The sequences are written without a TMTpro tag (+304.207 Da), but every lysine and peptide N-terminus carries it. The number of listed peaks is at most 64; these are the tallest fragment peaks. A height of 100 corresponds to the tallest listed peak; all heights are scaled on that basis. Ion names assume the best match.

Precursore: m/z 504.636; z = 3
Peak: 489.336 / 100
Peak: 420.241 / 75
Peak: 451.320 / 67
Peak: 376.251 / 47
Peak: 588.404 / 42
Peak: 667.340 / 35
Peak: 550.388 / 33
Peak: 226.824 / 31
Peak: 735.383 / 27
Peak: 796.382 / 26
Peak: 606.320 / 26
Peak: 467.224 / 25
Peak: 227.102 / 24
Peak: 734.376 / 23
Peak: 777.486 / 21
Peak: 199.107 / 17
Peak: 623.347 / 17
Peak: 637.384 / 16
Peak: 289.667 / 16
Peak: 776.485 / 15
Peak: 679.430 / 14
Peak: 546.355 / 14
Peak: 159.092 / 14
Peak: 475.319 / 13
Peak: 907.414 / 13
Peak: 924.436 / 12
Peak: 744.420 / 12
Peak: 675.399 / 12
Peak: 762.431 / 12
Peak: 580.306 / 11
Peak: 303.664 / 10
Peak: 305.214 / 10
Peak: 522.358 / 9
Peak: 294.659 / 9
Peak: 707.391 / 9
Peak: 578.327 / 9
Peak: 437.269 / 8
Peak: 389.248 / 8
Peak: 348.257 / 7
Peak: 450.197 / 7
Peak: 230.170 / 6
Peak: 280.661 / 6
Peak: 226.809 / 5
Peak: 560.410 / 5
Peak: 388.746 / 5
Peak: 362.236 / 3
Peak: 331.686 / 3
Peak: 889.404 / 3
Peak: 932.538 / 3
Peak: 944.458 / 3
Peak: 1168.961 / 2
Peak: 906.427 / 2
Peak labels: {"305.214": "tag ion", "362.236": "b1", "451.320": "y1", "475.319": "b2", "522.358": "y2", "546.355": "b3", "637.384": "y3", "675.399": "b4", "744.420": "b5-H2O", "762.431": "b5"}
Proposed sequence: GLAESIDAK
Reliability: 65%
Runners-up: GLAESLDAK - 35%
Observed mass: 1510.886 Da
Likely co-fragmented peptide: ALVQESIYER (3+), giving y3 467.224, b2 489.336, y4 580.306, b3 588.404, y5 667.340, y6 796.382, y7 924.436, b6 932.538

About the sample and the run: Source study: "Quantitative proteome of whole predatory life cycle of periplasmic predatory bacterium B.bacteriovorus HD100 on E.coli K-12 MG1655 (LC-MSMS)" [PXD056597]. The sample derives from Bdellovibrio bacteriovorus HD100. Recorded for this sample: strain: HD100 and K-12 MG1655; material: cell pellet; genotype: wild type; medium: Ca/HEPES buffer. Digestion protease: trypsin. Spectrometer: Orbitrap Fusion Lumos.